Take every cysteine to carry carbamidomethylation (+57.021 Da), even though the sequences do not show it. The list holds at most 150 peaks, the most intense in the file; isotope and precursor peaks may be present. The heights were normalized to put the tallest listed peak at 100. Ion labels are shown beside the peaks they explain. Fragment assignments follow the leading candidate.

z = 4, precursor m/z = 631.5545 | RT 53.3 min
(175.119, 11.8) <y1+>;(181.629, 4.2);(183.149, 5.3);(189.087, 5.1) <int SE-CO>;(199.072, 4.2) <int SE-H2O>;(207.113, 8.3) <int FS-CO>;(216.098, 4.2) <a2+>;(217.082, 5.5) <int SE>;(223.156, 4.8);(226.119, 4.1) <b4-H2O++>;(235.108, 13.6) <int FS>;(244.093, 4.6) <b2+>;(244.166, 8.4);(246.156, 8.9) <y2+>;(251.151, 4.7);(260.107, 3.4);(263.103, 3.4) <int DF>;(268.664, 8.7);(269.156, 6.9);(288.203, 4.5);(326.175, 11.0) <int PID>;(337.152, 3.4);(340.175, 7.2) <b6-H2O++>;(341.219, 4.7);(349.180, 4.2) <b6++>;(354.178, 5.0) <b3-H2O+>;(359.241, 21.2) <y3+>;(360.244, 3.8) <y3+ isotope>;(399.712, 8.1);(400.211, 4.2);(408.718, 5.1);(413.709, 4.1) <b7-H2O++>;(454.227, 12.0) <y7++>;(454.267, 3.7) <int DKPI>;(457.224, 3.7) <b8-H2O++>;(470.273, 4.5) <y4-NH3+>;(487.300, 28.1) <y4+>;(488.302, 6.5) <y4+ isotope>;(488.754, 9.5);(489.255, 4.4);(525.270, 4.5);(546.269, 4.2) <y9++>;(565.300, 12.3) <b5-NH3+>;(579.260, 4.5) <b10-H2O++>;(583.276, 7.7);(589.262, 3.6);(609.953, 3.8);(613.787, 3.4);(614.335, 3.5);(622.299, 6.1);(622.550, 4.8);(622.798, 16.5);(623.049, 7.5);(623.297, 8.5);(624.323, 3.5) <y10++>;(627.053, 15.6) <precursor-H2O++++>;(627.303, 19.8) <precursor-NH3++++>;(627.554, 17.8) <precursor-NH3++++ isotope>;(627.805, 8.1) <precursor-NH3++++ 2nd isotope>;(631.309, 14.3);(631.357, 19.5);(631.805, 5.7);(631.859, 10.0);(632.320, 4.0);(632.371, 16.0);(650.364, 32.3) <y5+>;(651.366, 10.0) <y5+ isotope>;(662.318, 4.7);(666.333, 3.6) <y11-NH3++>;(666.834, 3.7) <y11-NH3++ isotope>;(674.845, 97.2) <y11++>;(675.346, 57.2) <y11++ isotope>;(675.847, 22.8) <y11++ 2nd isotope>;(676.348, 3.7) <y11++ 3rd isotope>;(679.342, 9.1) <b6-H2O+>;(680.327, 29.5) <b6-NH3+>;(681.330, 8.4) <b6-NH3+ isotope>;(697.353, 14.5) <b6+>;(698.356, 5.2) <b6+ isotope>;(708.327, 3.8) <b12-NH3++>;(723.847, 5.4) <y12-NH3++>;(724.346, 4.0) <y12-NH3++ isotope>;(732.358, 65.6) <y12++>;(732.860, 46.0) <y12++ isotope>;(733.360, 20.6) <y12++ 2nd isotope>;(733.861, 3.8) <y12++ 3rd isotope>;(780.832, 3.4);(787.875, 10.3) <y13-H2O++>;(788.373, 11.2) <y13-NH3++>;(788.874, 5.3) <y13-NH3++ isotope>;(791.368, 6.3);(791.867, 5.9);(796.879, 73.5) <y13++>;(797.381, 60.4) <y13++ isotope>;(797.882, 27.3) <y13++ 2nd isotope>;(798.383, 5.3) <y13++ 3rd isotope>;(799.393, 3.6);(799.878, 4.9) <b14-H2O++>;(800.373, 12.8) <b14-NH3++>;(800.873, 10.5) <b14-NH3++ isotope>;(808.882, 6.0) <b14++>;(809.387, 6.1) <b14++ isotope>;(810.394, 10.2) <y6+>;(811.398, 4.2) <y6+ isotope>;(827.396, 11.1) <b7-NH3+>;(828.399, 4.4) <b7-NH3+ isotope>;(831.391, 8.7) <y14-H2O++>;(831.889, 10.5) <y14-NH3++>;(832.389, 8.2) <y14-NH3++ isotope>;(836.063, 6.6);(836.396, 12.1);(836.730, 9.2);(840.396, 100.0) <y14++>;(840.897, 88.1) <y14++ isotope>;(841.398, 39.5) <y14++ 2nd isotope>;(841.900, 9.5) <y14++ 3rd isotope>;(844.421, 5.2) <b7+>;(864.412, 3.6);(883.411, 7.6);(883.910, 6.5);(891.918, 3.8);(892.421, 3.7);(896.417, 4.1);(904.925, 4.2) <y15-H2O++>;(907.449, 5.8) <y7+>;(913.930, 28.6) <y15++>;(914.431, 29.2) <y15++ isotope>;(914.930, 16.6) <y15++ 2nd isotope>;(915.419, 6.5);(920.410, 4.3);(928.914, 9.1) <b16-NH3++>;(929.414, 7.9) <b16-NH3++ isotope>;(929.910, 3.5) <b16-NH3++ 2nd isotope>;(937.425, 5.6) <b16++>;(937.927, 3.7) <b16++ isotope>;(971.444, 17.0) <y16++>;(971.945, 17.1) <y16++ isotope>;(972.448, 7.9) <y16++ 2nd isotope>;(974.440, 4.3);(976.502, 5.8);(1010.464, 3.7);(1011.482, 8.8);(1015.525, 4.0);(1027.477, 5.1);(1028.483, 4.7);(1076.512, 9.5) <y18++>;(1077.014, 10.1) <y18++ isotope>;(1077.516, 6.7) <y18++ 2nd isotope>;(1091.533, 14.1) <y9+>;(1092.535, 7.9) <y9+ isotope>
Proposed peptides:
1. QDKPIDFSEDTRPSPCYQLAR, probability 99%
PTMs: only the fixed ones
Elemental formula: C108H167N31O37S
Calculated monoisotopic mass: 2522.1860 Da
Precursor error: +1.2 ppm
Share of listed intensity explained: 80%
Backbone bonds with an ion: 17 of 20
Organism: Cricetulus griseus
Residues whose order the peaks leave open: Q1-D2, P4-I5, P13-S14

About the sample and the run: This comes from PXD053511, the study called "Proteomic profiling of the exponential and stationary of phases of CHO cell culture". The sample derives from Cricetulus griseus. Sample details: strain: CHO-K1GS (non-antibody producing); material: cell pellet; medium: CD FortiCHO with 4 mM L-glutamine; treatment: cycloheximide before harvest; dose: 100 µg/ml for 5 min; time: 96 h (exponential phase). The peptides result from digestion with trypsin. Acquisition: HCD on Orbitrap Eclipse.